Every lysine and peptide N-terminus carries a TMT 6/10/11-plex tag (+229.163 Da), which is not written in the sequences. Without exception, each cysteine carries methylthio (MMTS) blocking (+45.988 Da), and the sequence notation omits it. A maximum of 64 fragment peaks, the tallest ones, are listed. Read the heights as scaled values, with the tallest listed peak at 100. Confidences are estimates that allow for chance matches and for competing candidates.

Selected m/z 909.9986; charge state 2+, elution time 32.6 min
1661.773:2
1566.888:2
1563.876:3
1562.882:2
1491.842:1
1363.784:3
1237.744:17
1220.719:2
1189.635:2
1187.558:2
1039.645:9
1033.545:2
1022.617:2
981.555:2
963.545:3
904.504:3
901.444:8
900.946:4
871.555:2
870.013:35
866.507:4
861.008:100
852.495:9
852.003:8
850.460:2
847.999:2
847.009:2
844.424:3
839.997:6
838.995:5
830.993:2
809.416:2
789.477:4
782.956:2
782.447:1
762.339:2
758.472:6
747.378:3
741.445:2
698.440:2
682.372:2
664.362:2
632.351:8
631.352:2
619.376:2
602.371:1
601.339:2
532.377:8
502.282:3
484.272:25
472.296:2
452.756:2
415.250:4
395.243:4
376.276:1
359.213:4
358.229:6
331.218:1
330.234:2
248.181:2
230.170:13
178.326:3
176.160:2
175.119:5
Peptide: QGS[+79.9663]PTPALPEKR
Estimated probability: 0.99
Calculated mass: 1817.9806 Da; Backbone bonds with an ion: 8 of 11; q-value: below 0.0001; Observed mass: 1817.983 Da; Stretches of unproven order: P4-T5, P6-A7, P9-E10
Ions assigned: [(175.119, "y(1)"), (230.170, "whole tag"), (330.234, "a(1)"), (358.229, "b(1)"), (415.250, "b(2)"), (484.272, "b(3)-H3PO4"), (532.377, "y(2)"), (619.376, "y(9)²⁺"), (682.372, "b(5)-H3PO4"), (741.445, "y(4)-NH3"), (758.472, "y(4)"), (762.339, "b(5)-H2O"), (850.460, "b(7)-H3PO4"), (861.008, "p-H3PO4²⁺"), (871.555, "y(5)"), (963.545, "b(8)-H3PO4"), (1022.617, "y(7)-NH3"), (1039.645, "y(7)"), (1189.635, "b(10)-H3PO4"), (1220.719, "y(9)-NH3"), (1237.744, "y(9)"), (1363.784, "y(11)-H3PO4")]

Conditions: Organism of origin: Mus musculus. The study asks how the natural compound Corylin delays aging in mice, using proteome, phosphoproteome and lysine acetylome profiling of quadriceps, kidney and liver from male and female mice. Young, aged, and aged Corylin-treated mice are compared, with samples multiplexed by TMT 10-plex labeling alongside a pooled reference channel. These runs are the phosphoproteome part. Recorded for this sample: strain: C57BL/6J; material: quadriceps muscle; extract: TiO2 phosphopeptide enrichment (acetyl-lysine flow-through); sex: male; mixed groups: young, aged, aged + Corylin, pooled reference. The protein sample was treated with trypsin for digestion. Instrument: Orbitrap Fusion Lumos.